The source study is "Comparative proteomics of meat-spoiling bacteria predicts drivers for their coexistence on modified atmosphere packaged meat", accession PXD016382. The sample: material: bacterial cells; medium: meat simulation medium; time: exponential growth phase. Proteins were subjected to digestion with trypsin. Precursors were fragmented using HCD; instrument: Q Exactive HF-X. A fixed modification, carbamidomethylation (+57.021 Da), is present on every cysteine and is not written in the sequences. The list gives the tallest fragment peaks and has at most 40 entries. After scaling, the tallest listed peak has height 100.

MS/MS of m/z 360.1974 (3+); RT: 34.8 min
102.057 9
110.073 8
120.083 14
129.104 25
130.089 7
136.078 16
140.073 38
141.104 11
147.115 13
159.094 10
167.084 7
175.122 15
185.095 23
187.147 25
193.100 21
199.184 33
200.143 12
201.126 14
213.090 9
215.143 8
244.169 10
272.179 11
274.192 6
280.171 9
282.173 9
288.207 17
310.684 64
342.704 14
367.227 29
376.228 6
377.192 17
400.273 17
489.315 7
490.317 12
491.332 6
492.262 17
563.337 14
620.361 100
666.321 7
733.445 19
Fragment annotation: 147.115 y1, 272.179 a2, 159.094 Imm-W, 130.089 y1-NH3, 666.321 y5
Putative peptide: LWLKDEM(ox)K - 90%
Mods: oxidation on M7 | Molecular formula: C49H79N11O14S | Error: +16.2 ppm | Cleavages seen: 2 of 7 | Taxon: Brochothrix thermosphacta | Measured neutral mass: 1077.570 Da